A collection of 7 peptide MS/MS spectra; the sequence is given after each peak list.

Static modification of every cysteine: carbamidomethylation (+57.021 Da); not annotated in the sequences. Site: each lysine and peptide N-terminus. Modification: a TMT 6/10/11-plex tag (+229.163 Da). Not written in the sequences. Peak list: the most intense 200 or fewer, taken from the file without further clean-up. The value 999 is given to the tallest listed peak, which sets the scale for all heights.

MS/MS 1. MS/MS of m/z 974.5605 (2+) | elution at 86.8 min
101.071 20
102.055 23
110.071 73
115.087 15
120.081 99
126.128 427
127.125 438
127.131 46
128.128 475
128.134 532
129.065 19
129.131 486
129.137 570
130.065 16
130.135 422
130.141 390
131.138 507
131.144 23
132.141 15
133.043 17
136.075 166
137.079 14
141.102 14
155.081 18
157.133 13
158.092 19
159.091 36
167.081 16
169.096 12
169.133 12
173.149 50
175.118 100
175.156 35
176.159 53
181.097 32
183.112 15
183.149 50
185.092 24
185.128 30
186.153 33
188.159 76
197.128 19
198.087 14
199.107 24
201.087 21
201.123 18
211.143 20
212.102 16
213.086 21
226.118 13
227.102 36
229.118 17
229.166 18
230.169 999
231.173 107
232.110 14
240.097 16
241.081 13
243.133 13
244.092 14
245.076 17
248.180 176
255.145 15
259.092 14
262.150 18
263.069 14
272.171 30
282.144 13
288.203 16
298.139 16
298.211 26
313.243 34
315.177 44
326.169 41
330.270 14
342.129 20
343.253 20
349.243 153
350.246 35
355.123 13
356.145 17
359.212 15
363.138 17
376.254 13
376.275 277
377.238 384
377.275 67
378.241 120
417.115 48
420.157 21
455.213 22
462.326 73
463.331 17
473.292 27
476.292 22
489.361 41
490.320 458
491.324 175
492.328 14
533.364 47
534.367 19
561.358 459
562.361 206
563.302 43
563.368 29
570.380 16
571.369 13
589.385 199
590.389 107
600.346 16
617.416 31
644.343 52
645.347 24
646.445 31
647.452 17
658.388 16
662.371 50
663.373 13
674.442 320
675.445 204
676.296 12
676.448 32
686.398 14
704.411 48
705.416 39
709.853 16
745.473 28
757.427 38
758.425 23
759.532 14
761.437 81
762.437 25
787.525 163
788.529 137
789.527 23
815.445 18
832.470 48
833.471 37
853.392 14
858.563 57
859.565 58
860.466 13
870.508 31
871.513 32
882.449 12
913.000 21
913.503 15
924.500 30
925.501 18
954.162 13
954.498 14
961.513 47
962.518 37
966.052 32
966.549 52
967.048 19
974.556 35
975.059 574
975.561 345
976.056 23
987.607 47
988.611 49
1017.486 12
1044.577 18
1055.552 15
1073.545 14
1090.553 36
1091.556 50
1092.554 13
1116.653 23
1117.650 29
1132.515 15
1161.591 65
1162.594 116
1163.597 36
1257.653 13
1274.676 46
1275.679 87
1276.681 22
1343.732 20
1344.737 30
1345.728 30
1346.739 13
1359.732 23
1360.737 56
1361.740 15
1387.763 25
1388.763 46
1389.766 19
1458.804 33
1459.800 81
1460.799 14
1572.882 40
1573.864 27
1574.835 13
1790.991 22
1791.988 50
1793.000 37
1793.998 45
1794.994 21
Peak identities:
* 101.071 = Q immonium
* 102.055 = E immonium
* 120.081 = F immonium
* 126.128 = reporter
* 127.125 = reporter
* 127.131 = reporter
* 128.128 = reporter
* 128.134 = reporter
* 129.131 = reporter
* 129.137 = reporter
* 130.135 = reporter
* 130.141 = reporter
* 131.138 = reporter
* 131.144 = reporter
* 132.141 = reporter M+1
* 157.133 = int(LA-28)
* 185.128 = int(LA)
* 201.087 = int(AE)
* 230.169 = cleaved tag
* 231.173 = cleaved tag M+1
* 241.081 = int(EE-18)
* 244.092 = int(QD)
* 259.092 = int(EE)
* 298.211 = int(LAL)
* 349.243 = a1
* 350.246 = a1 M+1
* 376.275 = y1
* 377.238 = b1
* 377.275 = y1 M+1
* 378.241 = b1 M+1
* 462.326 = a2
* 463.331 = a2 M+1
* 473.292 = y2-17
* 490.320 = b2
* 491.324 = b2 M+1
* 492.328 = b2 M+2
* 533.364 = a3
* 534.367 = a3 M+1
* 561.358 = b3
* 562.361 = b3 M+1
* 563.368 = b3 M+2
* 589.385 = y3
* 590.389 = y3 M+1
* 646.445 = a4
* 647.452 = a4 M+1
* 674.442 = b4
* 675.445 = b4 M+1
* 676.448 = b4 M+2
* 686.398 = y4-18
* 704.411 = y4
* 705.416 = y4 M+1
* 759.532 = a5
* 787.525 = b5
* 788.529 = b5 M+1
* 789.527 = b5 M+2
* 815.445 = y5-17
* 832.470 = y5
* 833.471 = y5 M+1
* 858.563 = b6
* 859.565 = b6 M+1
* 961.513 = y6
* 962.518 = y6 M+1
* 966.052 = p-17^2
* 966.549 = p-17^2 M+1
* 967.048 = p-17^2 M+2
* 974.556 = p^2
* 987.607 = b7
* 988.611 = b7 M+1
* 1090.553 = y7
* 1116.653 = b8
* 1117.650 = b8 M+1
* 1161.591 = y8
* 1257.653 = y9-17
* 1274.676 = y9
* 1359.732 = b10
* 1387.763 = y10
* 1458.804 = b11
First choice: FLALLAEEQDVNK (prob. 0.99)
Explained intensity: 70%

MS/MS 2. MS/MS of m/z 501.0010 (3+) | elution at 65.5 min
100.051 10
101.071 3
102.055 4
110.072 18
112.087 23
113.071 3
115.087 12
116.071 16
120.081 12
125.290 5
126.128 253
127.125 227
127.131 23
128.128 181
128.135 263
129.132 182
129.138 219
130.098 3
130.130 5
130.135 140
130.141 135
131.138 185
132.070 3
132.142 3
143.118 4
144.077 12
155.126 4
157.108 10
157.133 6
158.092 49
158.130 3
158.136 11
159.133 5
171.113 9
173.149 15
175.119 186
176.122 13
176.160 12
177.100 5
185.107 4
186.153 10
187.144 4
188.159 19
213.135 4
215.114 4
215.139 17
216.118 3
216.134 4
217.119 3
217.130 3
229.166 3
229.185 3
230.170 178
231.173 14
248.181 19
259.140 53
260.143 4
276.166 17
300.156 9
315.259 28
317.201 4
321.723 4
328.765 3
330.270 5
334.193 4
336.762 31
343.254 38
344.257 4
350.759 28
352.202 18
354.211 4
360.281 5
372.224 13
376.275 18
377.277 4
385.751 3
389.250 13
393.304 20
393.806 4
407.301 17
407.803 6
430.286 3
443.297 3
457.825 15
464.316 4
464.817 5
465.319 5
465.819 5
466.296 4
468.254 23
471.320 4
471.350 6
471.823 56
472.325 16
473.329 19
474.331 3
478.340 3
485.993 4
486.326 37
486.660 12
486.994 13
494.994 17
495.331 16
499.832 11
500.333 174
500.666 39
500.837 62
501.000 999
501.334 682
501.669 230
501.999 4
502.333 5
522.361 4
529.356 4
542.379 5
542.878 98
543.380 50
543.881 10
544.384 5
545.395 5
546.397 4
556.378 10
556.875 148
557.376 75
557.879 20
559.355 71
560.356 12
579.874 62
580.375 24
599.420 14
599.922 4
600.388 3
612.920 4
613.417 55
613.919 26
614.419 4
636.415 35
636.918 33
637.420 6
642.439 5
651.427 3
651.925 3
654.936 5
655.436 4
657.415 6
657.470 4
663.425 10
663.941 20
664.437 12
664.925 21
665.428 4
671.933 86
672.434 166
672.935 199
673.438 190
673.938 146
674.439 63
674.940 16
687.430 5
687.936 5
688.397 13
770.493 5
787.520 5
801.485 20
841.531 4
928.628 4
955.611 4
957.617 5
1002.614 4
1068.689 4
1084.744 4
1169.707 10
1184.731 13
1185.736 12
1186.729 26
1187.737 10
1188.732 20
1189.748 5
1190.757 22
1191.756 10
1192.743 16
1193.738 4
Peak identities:
* 102.055 = E immonium
* 112.087 = R-17 immonium
* 126.128 = reporter
* 127.125 = reporter
* 127.131 = reporter
* 128.128 = reporter
* 128.135 = reporter
* 129.132 = reporter
* 129.138 = reporter
* 130.130 = reporter
* 130.135 = reporter
* 130.141 = reporter
* 131.138 = reporter
* 132.142 = reporter M+1
* 157.108 = y1-18
* 158.092 = y1-17
* 175.119 = y1
* 176.122 = y1 M+1
* 230.170 = cleaved tag
* 231.173 = cleaved tag M+1
* 259.140 = y2-17
* 260.143 = y2-17 M+1
* 276.166 = y2
* 300.156 = int(LEG)
* 315.259 = a1
* 343.254 = b1
* 344.257 = b1 M+1
* 350.759 = b2^2
* 372.224 = y3-17
* 389.250 = y3
* 407.301 = b3^2
* 407.803 = b3^2 M+1
* 471.823 = b4^2
* 472.325 = b4^2 M+1
* 494.994 = p-18^3
* 495.331 = p-18^3 M+1
* 501.000 = p^3
* 501.334 = p^3 M+1
* 501.669 = p^3 M+2
* 501.999 = p^3 M+3
* 556.875 = b6^2
* 557.376 = b6^2 M+1
* 557.879 = b6^2 M+2
* 559.355 = y5
* 560.356 = y5 M+1
* 579.874 = y8^2
* 580.375 = y8^2 M+1
* 600.388 = int(KLE)
* 613.417 = b7^2
* 613.919 = b7^2 M+1
* 614.419 = b7^2 M+2
* 654.936 = b8-18^2
* 655.436 = b8-18^2 M+1
* 657.415 = int(KLEG)
* 663.941 = b8^2
* 688.397 = y6
* 801.485 = y7
First choice: IKLEGIITR (prob. 0.99)
Explained intensity: 69%
Taxon: Mus musculus

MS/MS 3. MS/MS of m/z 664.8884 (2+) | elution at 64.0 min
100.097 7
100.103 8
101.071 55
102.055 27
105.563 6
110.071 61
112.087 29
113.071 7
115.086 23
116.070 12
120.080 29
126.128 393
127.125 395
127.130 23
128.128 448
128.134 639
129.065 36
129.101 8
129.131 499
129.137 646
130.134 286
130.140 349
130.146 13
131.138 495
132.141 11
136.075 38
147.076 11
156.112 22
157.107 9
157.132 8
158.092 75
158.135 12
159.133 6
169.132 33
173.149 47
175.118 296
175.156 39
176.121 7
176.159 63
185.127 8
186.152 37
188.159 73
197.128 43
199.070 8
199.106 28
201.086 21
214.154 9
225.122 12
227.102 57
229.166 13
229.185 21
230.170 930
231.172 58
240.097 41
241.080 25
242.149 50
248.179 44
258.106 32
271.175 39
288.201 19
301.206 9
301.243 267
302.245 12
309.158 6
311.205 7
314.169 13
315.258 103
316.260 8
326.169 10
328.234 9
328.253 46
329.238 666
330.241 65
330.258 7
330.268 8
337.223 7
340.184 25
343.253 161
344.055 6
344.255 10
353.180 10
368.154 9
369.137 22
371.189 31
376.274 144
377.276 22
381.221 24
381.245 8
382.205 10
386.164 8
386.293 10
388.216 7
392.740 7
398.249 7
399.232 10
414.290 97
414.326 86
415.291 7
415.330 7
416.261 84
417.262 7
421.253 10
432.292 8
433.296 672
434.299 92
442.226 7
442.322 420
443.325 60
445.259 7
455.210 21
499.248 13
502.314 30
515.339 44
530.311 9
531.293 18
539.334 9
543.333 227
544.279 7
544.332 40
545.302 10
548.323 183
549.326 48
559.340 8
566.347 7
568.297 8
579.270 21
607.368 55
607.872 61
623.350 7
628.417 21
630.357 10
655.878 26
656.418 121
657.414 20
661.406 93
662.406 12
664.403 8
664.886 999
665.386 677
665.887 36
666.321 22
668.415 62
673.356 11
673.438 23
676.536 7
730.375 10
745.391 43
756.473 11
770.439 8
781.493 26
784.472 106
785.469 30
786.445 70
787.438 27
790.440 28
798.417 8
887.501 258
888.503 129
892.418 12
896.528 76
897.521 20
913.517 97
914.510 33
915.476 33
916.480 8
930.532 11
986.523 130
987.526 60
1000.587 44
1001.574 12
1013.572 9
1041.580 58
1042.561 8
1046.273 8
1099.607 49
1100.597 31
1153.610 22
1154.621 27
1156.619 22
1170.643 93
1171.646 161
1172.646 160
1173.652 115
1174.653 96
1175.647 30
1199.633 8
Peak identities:
* 101.071 = Q immonium
* 102.055 = E immonium
* 112.087 = R-17 immonium
* 126.128 = reporter
* 127.125 = reporter
* 127.130 = reporter
* 128.128 = reporter
* 128.134 = reporter
* 129.131 = reporter
* 129.137 = reporter
* 130.134 = reporter
* 130.140 = reporter
* 130.146 = reporter
* 131.138 = reporter
* 132.141 = reporter M+1
* 157.107 = y1-18
* 158.092 = y1-17
* 175.118 = y1
* 176.121 = y1 M+1
* 230.170 = cleaved tag
* 231.172 = cleaved tag M+1
* 271.175 = y2-17
* 288.201 = y2
* 314.169 = int(AEL)
* 315.258 = a1
* 316.260 = a1 M+1
* 343.253 = b1
* 344.255 = b1 M+1
* 353.180 = int(ELQ-18)
* 368.154 = int(QEQ-18)
* 371.189 = int(ELQ)
* 386.164 = int(QEQ)
* 386.293 = a2
* 398.249 = y3-18
* 399.232 = y3-17
* 414.290 = b2
* 415.291 = b2 M+1
* 416.261 = y3
* 417.262 = y3 M+1
* 442.226 = int(AELQ)
* 499.248 = int(LQEQ)
* 515.339 = a3
* 543.333 = b3
* 544.332 = b3 M+1
* 545.302 = y4
* 628.417 = a4
* 655.878 = p-18^2
* 656.418 = b4
* 664.886 = p^2
* 665.386 = p^2 M+1
* 665.887 = p^2 M+2
* 673.356 = y5
* 784.472 = b5
* 785.469 = b5 M+1
* 786.445 = y6
* 913.517 = b6
* 986.523 = y8
* 987.526 = y8 M+1
* 1041.580 = b7
First choice: LAELQEQLR (prob. 0.99)
Explained intensity: 60%
Taxon: Mus musculus

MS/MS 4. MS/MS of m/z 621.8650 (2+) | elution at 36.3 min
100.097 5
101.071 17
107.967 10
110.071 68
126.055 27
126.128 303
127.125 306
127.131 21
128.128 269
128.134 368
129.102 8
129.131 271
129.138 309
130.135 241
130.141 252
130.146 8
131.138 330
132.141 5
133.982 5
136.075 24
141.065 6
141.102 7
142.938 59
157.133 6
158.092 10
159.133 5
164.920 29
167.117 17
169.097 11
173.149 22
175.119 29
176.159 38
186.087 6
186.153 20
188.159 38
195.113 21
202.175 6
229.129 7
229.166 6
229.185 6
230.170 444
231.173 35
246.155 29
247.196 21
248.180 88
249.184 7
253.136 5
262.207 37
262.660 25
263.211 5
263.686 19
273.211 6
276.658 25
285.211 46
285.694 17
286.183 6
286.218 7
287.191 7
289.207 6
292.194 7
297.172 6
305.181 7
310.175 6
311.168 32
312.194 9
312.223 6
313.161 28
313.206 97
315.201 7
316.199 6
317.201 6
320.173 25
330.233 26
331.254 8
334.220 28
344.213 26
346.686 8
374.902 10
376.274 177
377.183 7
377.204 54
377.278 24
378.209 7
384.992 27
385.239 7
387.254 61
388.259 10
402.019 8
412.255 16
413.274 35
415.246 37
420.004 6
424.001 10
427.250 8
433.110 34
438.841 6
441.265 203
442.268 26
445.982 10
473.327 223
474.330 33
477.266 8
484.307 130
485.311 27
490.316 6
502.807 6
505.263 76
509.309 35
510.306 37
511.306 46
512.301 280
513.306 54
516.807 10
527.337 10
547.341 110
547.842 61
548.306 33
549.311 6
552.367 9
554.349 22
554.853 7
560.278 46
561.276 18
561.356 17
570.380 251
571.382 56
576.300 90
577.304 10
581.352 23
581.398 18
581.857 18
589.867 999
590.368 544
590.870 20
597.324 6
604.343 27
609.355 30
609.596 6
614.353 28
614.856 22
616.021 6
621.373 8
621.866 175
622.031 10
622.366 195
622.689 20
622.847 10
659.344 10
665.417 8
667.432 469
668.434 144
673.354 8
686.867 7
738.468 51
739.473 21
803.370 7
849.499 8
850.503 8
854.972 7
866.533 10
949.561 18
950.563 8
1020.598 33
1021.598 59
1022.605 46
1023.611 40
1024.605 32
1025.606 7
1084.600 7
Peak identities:
* 101.071 = Q immonium
* 126.128 = reporter
* 127.125 = reporter
* 127.131 = reporter
* 128.128 = reporter
* 128.134 = reporter
* 129.131 = reporter
* 129.138 = reporter
* 130.135 = reporter
* 130.141 = reporter
* 130.146 = reporter
* 131.138 = reporter
* 132.141 = reporter M+1
* 230.170 = cleaved tag
* 231.173 = cleaved tag M+1
* 334.220 = y4^2
* 376.274 = y1
* 377.204 = b1
* 377.278 = y1 M+1
* 378.209 = b1 M+1
* 441.265 = b2-64
* 442.268 = b2-64 M+1
* 473.327 = y2
* 474.330 = y2 M+1
* 477.266 = a2
* 505.263 = b2
* 512.301 = b3-64
* 513.306 = b3-64 M+1
* 548.306 = a3
* 549.311 = a3 M+1
* 552.367 = y3-18
* 570.380 = y3
* 571.382 = y3 M+1
* 576.300 = b3
* 577.304 = b3 M+1
* 589.867 = p-64^2
* 590.368 = p-64^2 M+1
* 590.870 = p-64^2 M+2
* 609.355 = b4-64
* 621.866 = p^2
* 622.366 = p^2 M+1
* 667.432 = y4
* 668.434 = y4 M+1
* 673.354 = b4
* 738.468 = y5
* 739.473 = y5 M+1
* 849.499 = y6-17
* 850.503 = y6-17 M+1
* 866.533 = y6
First choice: M(ox)QAPPPK (prob. 0.99)
Explained intensity: 75%
Taxon: Mus musculus

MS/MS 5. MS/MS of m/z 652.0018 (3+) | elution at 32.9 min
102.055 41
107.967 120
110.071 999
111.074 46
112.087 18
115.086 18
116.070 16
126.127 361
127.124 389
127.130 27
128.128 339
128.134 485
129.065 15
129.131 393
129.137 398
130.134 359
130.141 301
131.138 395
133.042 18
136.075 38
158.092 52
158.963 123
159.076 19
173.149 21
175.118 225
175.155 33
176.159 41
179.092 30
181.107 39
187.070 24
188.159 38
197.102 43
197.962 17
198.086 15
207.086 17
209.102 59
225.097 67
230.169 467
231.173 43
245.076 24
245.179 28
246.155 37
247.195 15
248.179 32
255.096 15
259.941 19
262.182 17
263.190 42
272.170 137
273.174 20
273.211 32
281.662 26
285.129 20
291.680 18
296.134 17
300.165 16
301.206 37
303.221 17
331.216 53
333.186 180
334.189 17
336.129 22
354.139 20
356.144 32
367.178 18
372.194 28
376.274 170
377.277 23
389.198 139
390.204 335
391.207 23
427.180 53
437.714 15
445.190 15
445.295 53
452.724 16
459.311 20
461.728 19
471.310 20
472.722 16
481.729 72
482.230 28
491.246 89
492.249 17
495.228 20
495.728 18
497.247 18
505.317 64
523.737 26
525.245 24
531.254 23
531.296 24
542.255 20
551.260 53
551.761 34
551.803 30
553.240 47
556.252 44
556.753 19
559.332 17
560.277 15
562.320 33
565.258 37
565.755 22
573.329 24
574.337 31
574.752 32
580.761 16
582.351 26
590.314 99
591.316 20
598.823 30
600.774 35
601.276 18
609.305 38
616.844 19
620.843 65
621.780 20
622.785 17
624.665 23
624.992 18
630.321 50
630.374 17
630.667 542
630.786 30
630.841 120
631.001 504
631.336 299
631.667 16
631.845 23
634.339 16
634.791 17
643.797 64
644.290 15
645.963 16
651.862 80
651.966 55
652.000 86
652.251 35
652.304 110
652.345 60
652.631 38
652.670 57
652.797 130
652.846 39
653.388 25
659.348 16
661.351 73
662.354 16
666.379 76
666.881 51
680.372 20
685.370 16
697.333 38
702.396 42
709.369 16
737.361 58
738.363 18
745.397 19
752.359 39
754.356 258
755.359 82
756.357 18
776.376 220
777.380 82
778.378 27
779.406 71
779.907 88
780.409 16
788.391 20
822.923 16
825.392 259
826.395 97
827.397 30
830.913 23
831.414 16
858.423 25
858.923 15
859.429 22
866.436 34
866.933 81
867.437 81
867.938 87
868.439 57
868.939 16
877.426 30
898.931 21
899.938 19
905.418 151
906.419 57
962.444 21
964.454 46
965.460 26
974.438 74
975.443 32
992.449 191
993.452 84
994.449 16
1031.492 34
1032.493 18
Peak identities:
* 102.055 = E immonium
* 112.087 = R-17 immonium
* 126.127 = reporter
* 127.124 = reporter
* 127.130 = reporter
* 128.128 = reporter
* 128.134 = reporter
* 129.131 = reporter
* 129.137 = reporter
* 130.134 = reporter
* 130.141 = reporter
* 131.138 = reporter
* 158.092 = y1-17
* 175.118 = y1
* 230.169 = cleaved tag
* 231.173 = cleaved tag M+1
* 246.155 = y2
* 273.211 = a1
* 301.206 = b1
* 333.186 = y3
* 334.189 = y3 M+1
* 531.296 = b3
* 573.329 = b6^2
* 630.321 = y6-64
* 630.667 = p-64^3
* 630.841 = b7^2
* 631.001 = p-64^3 M+1
* 631.336 = p-64^3 M+2
* 631.667 = p-64^3 M+3
* 652.000 = p^3
* 659.348 = b4
* 680.372 = b8^2
* 788.391 = b5
First choice: ATEQEKDVM(ox)DSAR (prob. 0.90)
Explained intensity: 43%
Taxon: Mus musculus

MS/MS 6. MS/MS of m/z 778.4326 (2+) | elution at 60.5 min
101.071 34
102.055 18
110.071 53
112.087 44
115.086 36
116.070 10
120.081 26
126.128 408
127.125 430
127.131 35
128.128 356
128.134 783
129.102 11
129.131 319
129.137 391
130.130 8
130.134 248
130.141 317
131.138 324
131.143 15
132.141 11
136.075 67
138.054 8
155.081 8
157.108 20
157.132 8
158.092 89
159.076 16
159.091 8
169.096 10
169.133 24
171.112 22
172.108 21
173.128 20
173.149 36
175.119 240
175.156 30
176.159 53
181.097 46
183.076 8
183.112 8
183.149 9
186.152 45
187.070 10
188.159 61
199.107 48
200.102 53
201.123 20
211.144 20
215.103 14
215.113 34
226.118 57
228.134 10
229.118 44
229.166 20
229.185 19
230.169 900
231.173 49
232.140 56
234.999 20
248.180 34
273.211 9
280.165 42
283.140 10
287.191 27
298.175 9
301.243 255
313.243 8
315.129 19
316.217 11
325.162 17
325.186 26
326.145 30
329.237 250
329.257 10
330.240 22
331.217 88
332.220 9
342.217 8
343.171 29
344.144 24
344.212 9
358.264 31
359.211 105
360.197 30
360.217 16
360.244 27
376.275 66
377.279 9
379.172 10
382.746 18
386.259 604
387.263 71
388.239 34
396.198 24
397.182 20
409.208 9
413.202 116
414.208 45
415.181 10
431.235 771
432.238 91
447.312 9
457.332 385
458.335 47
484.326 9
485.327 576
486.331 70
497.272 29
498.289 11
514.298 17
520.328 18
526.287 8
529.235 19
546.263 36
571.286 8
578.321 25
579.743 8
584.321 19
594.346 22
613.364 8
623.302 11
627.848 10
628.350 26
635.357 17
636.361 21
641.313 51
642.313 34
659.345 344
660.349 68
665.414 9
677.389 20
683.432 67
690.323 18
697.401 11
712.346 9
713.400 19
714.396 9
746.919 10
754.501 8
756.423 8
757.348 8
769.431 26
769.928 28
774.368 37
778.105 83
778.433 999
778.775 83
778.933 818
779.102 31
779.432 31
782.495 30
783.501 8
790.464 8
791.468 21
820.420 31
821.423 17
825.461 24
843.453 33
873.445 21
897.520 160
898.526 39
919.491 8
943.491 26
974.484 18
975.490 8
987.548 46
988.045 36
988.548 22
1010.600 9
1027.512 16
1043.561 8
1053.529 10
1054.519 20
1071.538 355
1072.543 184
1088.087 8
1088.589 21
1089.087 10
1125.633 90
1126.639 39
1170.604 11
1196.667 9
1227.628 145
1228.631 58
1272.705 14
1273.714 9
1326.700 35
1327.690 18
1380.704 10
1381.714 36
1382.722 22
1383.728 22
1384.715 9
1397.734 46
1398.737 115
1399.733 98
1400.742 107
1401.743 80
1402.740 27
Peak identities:
* 101.071 = Q immonium
* 112.087 = R-17 immonium
* 126.128 = reporter
* 127.125 = reporter
* 127.131 = reporter
* 128.128 = reporter
* 128.134 = reporter
* 129.131 = reporter
* 129.137 = reporter
* 130.130 = reporter
* 130.134 = reporter
* 130.141 = reporter
* 131.138 = reporter
* 131.143 = reporter
* 132.141 = reporter M+1
* 157.108 = y1-18
* 158.092 = y1-17
* 159.076 = int(DA-28)
* 171.112 = int(PT-28)
* 172.108 = int(AQ-28)
* 173.128 = int(TV-28)
* 175.119 = y1
* 181.097 = int(PT-18)
* 183.112 = int(TV-18)
* 187.070 = int(DA)
* 199.107 = int(PT)
* 200.102 = int(AQ)
* 201.123 = int(TV)
* 215.103 = int(VD)
* 215.113 = y2-17
* 229.118 = int(DL)
* 230.169 = cleaved tag
* 231.173 = cleaved tag M+1
* 232.140 = y2
* 280.165 = int(VPT-18)
* 298.175 = int(VPT)
* 301.243 = a1
* 315.129 = int(DAQ)
* 329.237 = b1
* 330.240 = b1 M+1
* 343.171 = y3-17
* 344.144 = int(DLD)
* 358.264 = a2
* 360.197 = y3
* 379.172 = y7-17^2
* 386.259 = b2
* 387.263 = b2 M+1
* 413.202 = int(PTVD)
* 414.208 = int(PTVD) M+1
* 415.181 = int(DLDA)
* 431.235 = y4
* 432.238 = y4 M+1
* 457.332 = a3
* 458.335 = a3 M+1
* 485.327 = b3
* 486.331 = b3 M+1
* 526.287 = int(PTVDL)
* 529.235 = y5-17
* 546.263 = y5
* 641.313 = int(PTVDLD)
* 642.313 = int(PTVDLD) M+1
* 659.345 = y6
* 660.349 = y6 M+1
* 665.414 = b5-18
* 683.432 = b5
* 754.501 = a6
* 757.348 = y7-17
* 769.431 = p-18^2
* 769.928 = p-17^2
* 774.368 = y7
* 778.433 = p^2
* 778.933 = p^2 M+1
* 779.432 = p^2 M+2
* 782.495 = b6
* 783.501 = b6 M+1
* 873.445 = y8
* 897.520 = b7
* 898.526 = b7 M+1
* 974.484 = y9
* 975.490 = y9 M+1
* 1010.600 = b8
* 1053.529 = y10-18
* 1054.519 = y10-17
* 1071.538 = y10
* 1072.543 = y10 M+1
* 1125.633 = b9
* 1126.639 = b9 M+1
* 1170.604 = y11
* 1196.667 = b10
* 1227.628 = y12
* 1228.631 = y12 M+1
First choice: VGVPTVDLDAQGR (prob. 0.99)
Explained intensity: 82%
Taxon: Mus musculus

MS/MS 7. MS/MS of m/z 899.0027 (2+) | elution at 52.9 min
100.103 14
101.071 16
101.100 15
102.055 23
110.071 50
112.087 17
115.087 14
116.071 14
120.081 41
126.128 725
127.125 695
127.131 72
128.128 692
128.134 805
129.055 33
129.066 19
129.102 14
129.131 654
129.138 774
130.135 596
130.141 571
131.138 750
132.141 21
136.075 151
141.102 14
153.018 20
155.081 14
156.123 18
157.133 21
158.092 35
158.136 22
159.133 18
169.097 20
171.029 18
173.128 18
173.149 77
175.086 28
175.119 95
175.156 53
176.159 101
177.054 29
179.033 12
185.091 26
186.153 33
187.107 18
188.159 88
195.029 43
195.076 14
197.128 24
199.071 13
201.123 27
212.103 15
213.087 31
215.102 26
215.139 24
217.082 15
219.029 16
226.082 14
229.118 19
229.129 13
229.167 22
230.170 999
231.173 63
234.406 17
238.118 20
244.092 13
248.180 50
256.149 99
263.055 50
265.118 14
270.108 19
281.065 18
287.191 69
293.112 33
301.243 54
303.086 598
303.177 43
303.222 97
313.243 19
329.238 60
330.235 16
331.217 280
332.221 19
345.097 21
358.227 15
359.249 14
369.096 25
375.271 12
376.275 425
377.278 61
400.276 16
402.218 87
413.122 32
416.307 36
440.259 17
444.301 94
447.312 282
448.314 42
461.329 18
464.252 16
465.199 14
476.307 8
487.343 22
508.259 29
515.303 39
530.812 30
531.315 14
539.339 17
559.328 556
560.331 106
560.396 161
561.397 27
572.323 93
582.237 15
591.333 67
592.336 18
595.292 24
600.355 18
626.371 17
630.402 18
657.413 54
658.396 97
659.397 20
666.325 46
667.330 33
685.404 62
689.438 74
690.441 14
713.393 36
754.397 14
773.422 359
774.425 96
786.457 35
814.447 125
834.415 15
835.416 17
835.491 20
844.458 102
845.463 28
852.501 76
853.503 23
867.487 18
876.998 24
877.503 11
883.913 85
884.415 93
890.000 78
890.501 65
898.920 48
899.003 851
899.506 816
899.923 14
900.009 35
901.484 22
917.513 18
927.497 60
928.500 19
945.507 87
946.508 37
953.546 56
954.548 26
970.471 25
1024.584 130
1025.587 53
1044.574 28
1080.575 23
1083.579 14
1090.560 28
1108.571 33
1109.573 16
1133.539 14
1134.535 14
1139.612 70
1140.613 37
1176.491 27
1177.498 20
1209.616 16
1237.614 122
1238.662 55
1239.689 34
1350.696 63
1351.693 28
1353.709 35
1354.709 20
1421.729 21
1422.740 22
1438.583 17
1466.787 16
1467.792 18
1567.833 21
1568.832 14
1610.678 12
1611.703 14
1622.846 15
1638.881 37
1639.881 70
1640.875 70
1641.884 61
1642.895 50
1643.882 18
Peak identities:
* 102.055 = E immonium
* 126.128 = reporter
* 127.125 = reporter
* 127.131 = reporter
* 128.128 = reporter
* 128.134 = reporter
* 129.131 = reporter
* 129.138 = reporter
* 130.135 = reporter
* 130.141 = reporter
* 131.138 = reporter
* 132.141 = reporter M+1
* 136.075 = Y immonium
* 187.107 = int(DV-28)
* 201.123 = int(LD-28)
* 215.102 = int(DV)
* 229.118 = int(LD)
* 230.170 = cleaved tag
* 231.173 = cleaved tag M+1
* 265.118 = int(TY)
* 293.112 = int(YE)
* 303.222 = a1
* 331.217 = b1
* 332.221 = b1 M+1
* 359.249 = y1-17
* 376.275 = y1
* 377.278 = y1 M+1
* 416.307 = a2
* 444.301 = b2
* 447.312 = y2
* 448.314 = y2 M+1
* 465.199 = int(ATYE)
* 559.328 = b3
* 560.331 = b3 M+1
* 560.396 = y3
* 561.397 = y3 M+1
* 630.402 = a4
* 658.396 = b4
* 659.397 = b4 M+1
* 689.438 = y4
* 690.441 = y4 M+1
* 773.422 = b5
* 774.425 = b5 M+1
* 844.458 = b6
* 845.463 = b6 M+1
* 852.501 = y5
* 853.503 = y5 M+1
* 890.000 = p-18^2
* 890.501 = p-18^2 M+1
* 899.003 = p^2
* 899.506 = p^2 M+1
* 900.009 = p^2 M+2
* 917.513 = a7
* 927.497 = b7-18
* 928.500 = b7-18 M+1
* 945.507 = b7
* 946.508 = b7 M+1
* 953.546 = y6
* 954.548 = y6 M+1
* 1024.584 = y7
* 1025.587 = y7 M+1
* 1080.575 = a8
* 1090.560 = b8-18
* 1108.571 = b8
* 1109.573 = b8 M+1
* 1139.612 = y8
* 1140.613 = y8 M+1
* 1209.616 = a9
* 1237.614 = b9
* 1350.696 = b10
* 1351.693 = b10 M+1
* 1353.709 = y10
* 1354.709 = y10 M+1
* 1421.729 = b11
* 1422.740 = b11 M+1
* 1466.787 = y11
* 1467.792 = y11 M+1
First choice: TLDVDATYEIAK (prob. 0.99)
Explained intensity: 75%
Taxon: Mus musculus

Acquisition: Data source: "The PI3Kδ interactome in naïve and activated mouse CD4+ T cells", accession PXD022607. The sample originates from Mus musculus. Recorded for this sample: material: CD4+ T cell blasts; extract: streptavidin affinity purification; mixed: p110δ-AviTag vs control pull-down, unstimulated vs TCR-stimulated. Protease: trypsin. For these measurements the instrument was Q Exactive Plus and fragmentation was done by HCD.